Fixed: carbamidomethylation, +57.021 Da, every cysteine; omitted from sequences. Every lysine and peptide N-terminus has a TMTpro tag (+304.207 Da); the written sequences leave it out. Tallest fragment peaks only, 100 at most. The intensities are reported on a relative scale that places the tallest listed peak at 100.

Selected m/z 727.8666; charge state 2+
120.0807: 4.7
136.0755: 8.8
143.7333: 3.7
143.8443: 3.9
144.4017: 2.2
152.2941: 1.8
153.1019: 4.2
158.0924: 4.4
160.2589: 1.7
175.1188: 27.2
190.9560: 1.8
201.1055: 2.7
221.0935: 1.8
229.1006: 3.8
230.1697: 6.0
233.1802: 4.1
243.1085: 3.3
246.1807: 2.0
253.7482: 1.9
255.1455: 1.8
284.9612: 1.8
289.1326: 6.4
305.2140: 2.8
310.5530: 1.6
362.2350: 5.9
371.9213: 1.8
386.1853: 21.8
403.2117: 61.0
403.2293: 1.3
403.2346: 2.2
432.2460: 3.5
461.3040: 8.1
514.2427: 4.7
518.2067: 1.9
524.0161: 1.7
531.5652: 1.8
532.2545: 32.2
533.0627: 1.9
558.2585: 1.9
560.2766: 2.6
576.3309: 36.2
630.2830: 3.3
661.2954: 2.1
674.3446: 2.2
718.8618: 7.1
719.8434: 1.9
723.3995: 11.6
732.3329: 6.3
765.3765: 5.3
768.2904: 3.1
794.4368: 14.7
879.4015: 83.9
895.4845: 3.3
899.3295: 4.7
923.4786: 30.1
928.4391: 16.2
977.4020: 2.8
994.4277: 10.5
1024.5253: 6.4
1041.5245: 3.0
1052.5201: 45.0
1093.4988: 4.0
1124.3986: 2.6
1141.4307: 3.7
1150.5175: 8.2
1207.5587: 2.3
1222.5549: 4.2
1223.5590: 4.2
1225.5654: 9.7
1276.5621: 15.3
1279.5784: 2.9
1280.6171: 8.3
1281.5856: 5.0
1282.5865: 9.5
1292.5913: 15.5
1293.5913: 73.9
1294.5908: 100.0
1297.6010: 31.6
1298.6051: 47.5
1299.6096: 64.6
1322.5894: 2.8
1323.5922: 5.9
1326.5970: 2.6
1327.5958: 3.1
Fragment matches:
m/z 175.1188: y1 +R
m/z 403.2117: y3 +PM
m/z 532.2545: y4 +E
m/z 661.2954: y5 +E
m/z 732.3329: y6 +A
m/z 879.4015: y7 +F
m/z 994.4277: y8 +N[Deamidated]
m/z 1093.4988: y9 +V
m/z 362.2350: b1 +G
m/z 461.3040: b2 +V
m/z 576.3309: b3 +N[Deamidated]
m/z 723.3995: b4 +F
m/z 794.4368: b5 +A
m/z 923.4786: b6 +E
m/z 1052.5201: b7 +E
m/z 1280.6171: b9 +PM
m/z 158.0924: y1-NH3
m/z 289.1326: y2-NH3
m/z 386.1853: y3-NH3
m/z 514.2427: y4-H2O
m/z 977.4020: y8-NH3
m/z 895.4845: a6
m/z 1024.5253: a7
m/z 718.8618: p-H2O²⁺
m/z 201.1055: int PM-CO
m/z 229.1006: int PM
m/z 120.0807: imm F
m/z 305.2140: tag ion
Rank 1: GVN[Deamidated]FAEEPMR, probability 0.99
Chemical formula: C57[13C]7H100N14[15N]2O20S | Calculated mass: 1453.7196 Da | Mass error: -0.7 ppm | Bonds covered: 8 of 9 | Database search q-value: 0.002 | Protein match: cAMP-dependent protein kinase type II-beta regulatory subunit (Prkar2b, P31324) | Protein positions: 73-82 | Species: Mus musculus | Precursor neutral mass: 1453.719 Da | Order not fixed by the main ion series: P8-M9

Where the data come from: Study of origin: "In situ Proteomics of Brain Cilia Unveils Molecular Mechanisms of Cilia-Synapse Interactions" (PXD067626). Organism: Mus musculus. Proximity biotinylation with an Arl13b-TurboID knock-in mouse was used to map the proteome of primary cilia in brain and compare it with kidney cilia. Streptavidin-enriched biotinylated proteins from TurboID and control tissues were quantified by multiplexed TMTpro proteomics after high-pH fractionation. enzyme=trypsin. Fragmentation = HCD.